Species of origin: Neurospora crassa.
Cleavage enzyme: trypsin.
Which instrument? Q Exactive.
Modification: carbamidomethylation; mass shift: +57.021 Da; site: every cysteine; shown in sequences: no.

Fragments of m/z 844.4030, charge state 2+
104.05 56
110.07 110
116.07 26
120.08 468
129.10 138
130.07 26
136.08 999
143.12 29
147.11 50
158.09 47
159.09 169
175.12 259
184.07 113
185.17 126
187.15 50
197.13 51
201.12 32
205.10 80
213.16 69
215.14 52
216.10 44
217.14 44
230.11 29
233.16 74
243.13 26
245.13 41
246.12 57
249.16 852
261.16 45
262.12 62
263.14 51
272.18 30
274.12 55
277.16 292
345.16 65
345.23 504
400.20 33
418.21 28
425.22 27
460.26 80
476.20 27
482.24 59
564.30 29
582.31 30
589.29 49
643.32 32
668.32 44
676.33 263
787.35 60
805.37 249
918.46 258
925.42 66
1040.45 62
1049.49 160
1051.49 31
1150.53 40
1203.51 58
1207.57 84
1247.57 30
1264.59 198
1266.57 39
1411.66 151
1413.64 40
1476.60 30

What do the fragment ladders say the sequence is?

The precursor, m/z 844.4030 with charge state 2+, has neutral mass 1686.791 Da.

Reading from the C-terminal end, the y series starts at water plus a proton (19.018):
y1 175.12: +156.10 = R
y3 345.23: +170.11 = maybe A + V, or G + L/I; order not shown
y4 460.26: +115.03 = D
y5 589.29: +129.03 = E
y6 676.33: +87.04 = S
y7 805.37: +129.04 = E
y8 918.46: +113.09 = L/I
y9 1049.49: +131.03 = M
y10 1150.53: +101.04 = T
y? 1264.59: +114.06 = perhaps N, or G + G
y? 1411.66: +147.07 = F
From: last y ion; to: whole peptide (MH+); difference: 276.14 = maybe L/I + Y; order not shown

That gives <276.14>F<114.06>TMLESED<170.11>R; these steps do not settle the rest. Each L may be isoleucine.

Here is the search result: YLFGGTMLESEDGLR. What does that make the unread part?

- YL: calculated 276.147, observed 276.14
- GG: calculated 114.043, observed 114.06
- GL: calculated 170.106, observed 170.11
Whole peptide: calculated 1686.792 Da, measured 1686.791.

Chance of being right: 99%
Labelled peaks:
ion	m/z
y1	175.12
y3	345.23
y4	460.26
y5	589.29
y6	676.33
y7	805.37
y8	918.46
y9	1049.49
y10	1150.53
y11	1207.57
y12	1264.59
y13	1411.66
b2	277.16
y1-NH3	158.09
y7-H2O	787.35
y12-NH3	1247.57
a2	249.16
internal FG	205.10
internal LE-CO	215.14
internal GGT	216.10
internal ML-CO	217.14
internal LF-CO	233.16
internal LE	243.13
internal ML	245.13
internal LF	261.16
internal FGG	262.12
imm. M	104.05
imm. F	120.08
imm. Y	136.08